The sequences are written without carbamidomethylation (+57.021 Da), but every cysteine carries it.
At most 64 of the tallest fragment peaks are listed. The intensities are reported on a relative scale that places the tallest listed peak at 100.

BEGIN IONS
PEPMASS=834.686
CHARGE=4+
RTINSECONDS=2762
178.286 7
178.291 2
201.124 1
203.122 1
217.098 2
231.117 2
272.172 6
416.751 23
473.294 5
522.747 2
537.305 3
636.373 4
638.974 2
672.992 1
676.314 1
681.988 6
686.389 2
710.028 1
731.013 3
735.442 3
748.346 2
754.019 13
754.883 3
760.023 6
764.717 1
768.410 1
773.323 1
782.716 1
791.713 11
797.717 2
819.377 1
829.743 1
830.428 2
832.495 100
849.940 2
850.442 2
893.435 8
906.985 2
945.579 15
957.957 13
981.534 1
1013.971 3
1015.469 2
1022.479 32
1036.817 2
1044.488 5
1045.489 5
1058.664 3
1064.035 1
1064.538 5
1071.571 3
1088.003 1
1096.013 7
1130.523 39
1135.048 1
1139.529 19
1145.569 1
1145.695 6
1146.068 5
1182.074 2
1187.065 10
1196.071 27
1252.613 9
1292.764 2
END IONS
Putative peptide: VMVTSHLGRPTEGE[+14.0157]YNEEFSLLPVVNYLK, toss-up; VMVTSHLGRPTE[+14.0157]GEYNEEFSLLPVVNYLK, toss-up
Measured neutral mass: 3334.715 Da
Ion assignments under the best match: int. VT 201.12, a2 203.12, b2 231.12, y7²⁺ 416.75, y8²⁺ 473.29, y4 537.31, y5 636.37, b17³⁺ 638.97, b18³⁺ 681.99, int. PVVNYL 686.39, b19³⁺ 731.01, y6 735.44, b14²⁺ 754.88, b20³⁺ 760.02, b7 768.41, b21³⁺ 797.72, prec-NH3⁴⁺ 830.43, y7 832.50, b16²⁺ 893.44, y8 945.58, b17²⁺ 957.96, b9 981.53, b18-NH3²⁺ 1013.97, b18²⁺ 1022.48, y9 1058.66, b19²⁺ 1096.01, b20-H2O²⁺ 1130.52, b20²⁺ 1139.53, y10 1145.70, b21-H2O²⁺ 1187.07, b21²⁺ 1196.07, b22²⁺ 1252.61, y11 1292.76

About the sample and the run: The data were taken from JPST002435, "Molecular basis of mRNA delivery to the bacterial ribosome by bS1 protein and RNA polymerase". Sample organism: Escherichia coli. The sample: fraction: peptide SEC fraction 6. Peptides were produced with trypsin as the protease. The instrument was Orbitrap Fusion Lumos, and the fragmentation method was HCD.